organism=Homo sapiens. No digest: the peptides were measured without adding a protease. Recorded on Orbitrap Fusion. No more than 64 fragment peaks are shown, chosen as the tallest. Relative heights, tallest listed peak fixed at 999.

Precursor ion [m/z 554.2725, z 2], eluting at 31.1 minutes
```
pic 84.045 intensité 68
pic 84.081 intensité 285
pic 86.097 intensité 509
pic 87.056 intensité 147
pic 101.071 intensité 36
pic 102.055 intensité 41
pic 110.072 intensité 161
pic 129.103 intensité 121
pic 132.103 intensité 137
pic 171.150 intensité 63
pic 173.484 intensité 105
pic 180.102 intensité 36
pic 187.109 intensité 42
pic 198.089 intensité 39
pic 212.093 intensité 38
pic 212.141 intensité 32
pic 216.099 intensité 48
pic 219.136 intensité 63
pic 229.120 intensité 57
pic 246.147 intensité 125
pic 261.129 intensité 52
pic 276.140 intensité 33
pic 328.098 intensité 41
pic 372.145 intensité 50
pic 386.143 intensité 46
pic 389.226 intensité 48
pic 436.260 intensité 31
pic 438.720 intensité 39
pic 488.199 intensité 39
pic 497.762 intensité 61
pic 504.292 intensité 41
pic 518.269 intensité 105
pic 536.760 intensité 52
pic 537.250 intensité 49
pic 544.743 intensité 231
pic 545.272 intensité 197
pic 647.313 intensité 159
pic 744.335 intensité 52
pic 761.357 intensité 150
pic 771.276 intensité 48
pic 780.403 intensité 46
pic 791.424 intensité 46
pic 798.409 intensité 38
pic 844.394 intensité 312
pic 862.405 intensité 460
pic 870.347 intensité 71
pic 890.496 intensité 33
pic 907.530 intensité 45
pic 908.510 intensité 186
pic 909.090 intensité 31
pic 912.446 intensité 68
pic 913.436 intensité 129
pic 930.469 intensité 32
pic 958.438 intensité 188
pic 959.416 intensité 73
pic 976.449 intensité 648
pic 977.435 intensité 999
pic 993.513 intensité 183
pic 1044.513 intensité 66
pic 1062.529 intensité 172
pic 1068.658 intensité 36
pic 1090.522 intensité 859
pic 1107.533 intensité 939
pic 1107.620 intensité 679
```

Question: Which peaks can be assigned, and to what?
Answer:
132.103 → y(1)+
246.147 → y(2)+
276.140 → b(2)+
389.226 → b(3)+
518.269 → b(4)+
647.313 → b(5)+
761.357 → b(6)+
862.405 → b(7)+
976.449 → b(8)+
229.120 → y(2)-NH3+
212.141 → b(2)-CH4SO+
744.335 → b(6)-NH3+
798.409 → b(7)-CH4SO+
844.394 → b(7)-H2O+
912.446 → b(8)-CH4SO+
958.438 → b(8)-H2O+
959.416 → b(8)-NH3+
545.272 → p-H2O++
84.045 → imm E-H2O
84.081 → imm K-NH3
86.097 → imm L/I
87.056 → imm N
102.055 → imm E

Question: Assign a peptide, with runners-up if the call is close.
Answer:
* KM[Oxidation]LEENTNI (confident)

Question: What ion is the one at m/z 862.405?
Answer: Ion b(7)+ is the peak at m/z 862.405: the first 7 residues (KMLEENT), charge 1+.

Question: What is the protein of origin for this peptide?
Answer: Tropomodulin-3 (TMOD3, Q9NYL9), residues 307 to 315.

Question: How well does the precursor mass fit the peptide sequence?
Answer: m/z calculated: 554.2712. Resulting error: +2.4 ppm.

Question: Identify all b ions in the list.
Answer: b2, b3, b4, b5, b6, b7 and b8.